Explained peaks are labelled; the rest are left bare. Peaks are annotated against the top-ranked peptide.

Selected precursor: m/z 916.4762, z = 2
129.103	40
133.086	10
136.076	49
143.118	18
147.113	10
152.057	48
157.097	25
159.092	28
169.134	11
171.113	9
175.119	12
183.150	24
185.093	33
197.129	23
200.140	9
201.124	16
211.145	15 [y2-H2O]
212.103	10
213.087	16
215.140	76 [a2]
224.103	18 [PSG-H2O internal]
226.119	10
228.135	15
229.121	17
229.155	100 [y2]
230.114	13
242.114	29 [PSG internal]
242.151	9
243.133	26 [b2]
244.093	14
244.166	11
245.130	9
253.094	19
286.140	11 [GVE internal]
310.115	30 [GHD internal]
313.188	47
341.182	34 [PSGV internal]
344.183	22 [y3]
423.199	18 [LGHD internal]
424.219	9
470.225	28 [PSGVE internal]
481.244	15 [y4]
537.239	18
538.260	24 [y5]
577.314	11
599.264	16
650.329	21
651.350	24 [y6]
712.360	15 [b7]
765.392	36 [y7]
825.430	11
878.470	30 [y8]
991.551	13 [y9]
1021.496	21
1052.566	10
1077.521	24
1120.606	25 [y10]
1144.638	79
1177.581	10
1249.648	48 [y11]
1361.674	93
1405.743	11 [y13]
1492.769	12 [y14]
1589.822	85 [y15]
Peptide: ELPSGVEELLNLGHDPL - high, 99%
Mods: none | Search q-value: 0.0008 | Observed mass: 1830.938 Da | Specificity: one end was not made by the enzyme | Residues the ladder does not order: E1-L2, G5-V6, P16-L17

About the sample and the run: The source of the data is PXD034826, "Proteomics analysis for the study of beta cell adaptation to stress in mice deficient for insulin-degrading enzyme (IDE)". Organism(s): Mus musculus. Recorded for this sample: strain: NOD; material: pancreatic islets. Peptides were generated by digestion with trypsin. Source instrument: timsTOF. Where isotope peaks gave a fragment's charge, it was converted to its singly charged m/z.